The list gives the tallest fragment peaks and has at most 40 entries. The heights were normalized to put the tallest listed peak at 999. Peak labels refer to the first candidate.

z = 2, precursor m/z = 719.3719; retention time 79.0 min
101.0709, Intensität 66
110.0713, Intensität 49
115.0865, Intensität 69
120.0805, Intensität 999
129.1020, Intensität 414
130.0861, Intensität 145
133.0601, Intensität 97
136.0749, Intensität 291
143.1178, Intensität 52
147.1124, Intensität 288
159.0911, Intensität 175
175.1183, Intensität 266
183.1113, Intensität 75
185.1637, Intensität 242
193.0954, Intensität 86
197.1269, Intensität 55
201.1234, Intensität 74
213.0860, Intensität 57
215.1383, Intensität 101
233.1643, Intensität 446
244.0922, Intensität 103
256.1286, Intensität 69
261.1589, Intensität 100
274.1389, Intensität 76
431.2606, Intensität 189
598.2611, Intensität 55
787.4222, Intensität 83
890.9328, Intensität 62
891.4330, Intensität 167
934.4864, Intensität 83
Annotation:
120.0805 → immonium F
233.1643 → a2
129.1020 → y1-H2O
147.1124 → y1
431.2606 → y4
130.0861 → y1-NH3
244.0922 → internal DQ
261.1589 → b2
787.4222 → y7
934.4864 → y8
101.0709 → immonium Q
Proposed peptide: IFDQFENLGNIK, probable
Modifications: none; Formula: C66H100N16O20; Monoisotopic mass: 1436.7300 Da; Intensity explained: 58%; Precursor neutral mass: 1436.729 Da; Order taken from the database: I1-F2, D3-Q4, E6-L8, G9-I11

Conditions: For digestion, trypsin was used. MS used: Q Exactive.